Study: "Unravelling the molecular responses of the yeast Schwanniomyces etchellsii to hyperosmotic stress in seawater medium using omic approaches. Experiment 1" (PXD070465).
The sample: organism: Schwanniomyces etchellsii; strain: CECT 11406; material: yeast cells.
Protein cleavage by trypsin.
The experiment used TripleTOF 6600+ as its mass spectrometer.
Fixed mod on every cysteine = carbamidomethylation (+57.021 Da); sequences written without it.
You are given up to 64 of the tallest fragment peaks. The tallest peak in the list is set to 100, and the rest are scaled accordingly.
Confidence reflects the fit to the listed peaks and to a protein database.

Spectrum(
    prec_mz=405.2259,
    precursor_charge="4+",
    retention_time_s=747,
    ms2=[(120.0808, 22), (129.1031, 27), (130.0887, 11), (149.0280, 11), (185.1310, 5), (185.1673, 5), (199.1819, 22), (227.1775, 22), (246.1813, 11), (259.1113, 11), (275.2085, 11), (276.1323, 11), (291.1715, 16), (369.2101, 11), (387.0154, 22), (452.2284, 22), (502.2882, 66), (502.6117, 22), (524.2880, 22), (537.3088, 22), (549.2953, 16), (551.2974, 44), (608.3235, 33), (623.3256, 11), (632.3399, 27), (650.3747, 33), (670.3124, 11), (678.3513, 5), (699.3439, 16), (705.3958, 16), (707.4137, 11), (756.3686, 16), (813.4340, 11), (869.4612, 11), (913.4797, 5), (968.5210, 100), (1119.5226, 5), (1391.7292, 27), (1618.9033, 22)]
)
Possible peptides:
#1 LLQVDKESPAFDKK, 90%
Chemical formula: C73H120N18O23
Calculated monoisotopic mass: 1616.8774 Da
Bonds covered: 5 of 13
Neutral mass: 1616.874 Da
Residues the ladder does not order: V4-S8, P9-A10, F11-D12
Peak identities: y(1)-H2O at 129.1031 | y(11)++ at 632.3399 | y(12) at 1391.7292 | immonium F at 120.0808 | a(2) at 199.1819 | b(2) at 227.1775 | y(4) at 537.3088 | y(6) at 705.3958 | y(1)-NH3 at 130.0887 | y(2) at 275.2085 | y(11)-H2O++ at 623.3256